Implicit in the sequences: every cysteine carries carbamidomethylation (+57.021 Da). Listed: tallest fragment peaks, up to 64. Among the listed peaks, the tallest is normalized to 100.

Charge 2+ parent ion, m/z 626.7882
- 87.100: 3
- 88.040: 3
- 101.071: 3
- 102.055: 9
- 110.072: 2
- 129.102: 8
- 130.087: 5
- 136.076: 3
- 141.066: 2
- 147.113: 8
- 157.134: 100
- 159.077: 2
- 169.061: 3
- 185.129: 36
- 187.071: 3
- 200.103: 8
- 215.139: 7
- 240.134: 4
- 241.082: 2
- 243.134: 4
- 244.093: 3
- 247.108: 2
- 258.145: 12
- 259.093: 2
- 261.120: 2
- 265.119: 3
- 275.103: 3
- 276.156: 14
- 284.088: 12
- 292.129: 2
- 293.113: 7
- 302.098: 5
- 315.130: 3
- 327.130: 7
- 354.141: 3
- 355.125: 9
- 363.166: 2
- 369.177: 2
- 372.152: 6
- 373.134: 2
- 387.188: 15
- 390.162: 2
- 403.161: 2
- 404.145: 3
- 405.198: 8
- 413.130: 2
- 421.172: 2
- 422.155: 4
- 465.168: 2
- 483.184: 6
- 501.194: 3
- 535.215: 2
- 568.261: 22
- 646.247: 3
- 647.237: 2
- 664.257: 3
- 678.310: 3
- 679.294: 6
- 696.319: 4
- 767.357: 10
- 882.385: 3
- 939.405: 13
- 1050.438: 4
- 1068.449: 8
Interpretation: ALEGDAQYEEK
Confidence: high
PTMs: none
Elemental formula: C53H81N13O22
Mass error: -0.1 ppm
Bond coverage: 9 of 10
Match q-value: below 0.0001
Source protein: Elongation factor Tu (tuf, P64028)
Observed mass: 1251.562 Da
Peak identities:
157.134 a2
185.129 b2
568.261 y4
387.188 y3-H2O
276.156 y2
939.405 y8
258.145 y2-H2O
284.088 internal-EGD-H2O
767.357 y6
102.055 immonium E
147.113 y1
200.103 internal-AQ
1068.449 y9
129.102 y1-H2O
405.198 y3
293.113 internal-YE
215.139 internal-LE-CO
679.294 y5-NH3
372.152 internal-GDAQ
130.087 y1-NH3
302.098 internal-EGD
696.319 y5
243.134 internal-LE
1050.438 y9-H2O
422.155 internal-YEE
187.071 internal-EG
169.061 internal-EG-H2O
882.385 y7
315.130 internal-DAQ
101.071 immonium Q
136.076 immonium Y
244.093 internal-GDA
404.145 internal-YEE-H2O
678.310 y5-H2O
265.119 internal-YE-CO
275.103 internal-YE-H2O
88.040 immonium D
159.077 internal-EG-CO
373.134 internal-EGDA
363.166 internal-AQY
421.172 internal-QYE
259.093 internal-EE
292.129 internal-QY
241.082 internal-EE-H2O
403.161 internal-QYE-H2O

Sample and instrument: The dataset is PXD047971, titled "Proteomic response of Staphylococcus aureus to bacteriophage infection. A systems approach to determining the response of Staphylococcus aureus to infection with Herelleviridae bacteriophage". The sample analysed here came from Staphylococcus aureus. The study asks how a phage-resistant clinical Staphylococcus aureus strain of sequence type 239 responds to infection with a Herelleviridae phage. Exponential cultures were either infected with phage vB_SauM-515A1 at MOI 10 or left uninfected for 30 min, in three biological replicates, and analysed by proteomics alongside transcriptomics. The sample: strain: SA191REV (sequence type 239); material: cells; medium: LB. Cleaved with trypsin. Spectrometer: Q Exactive HF.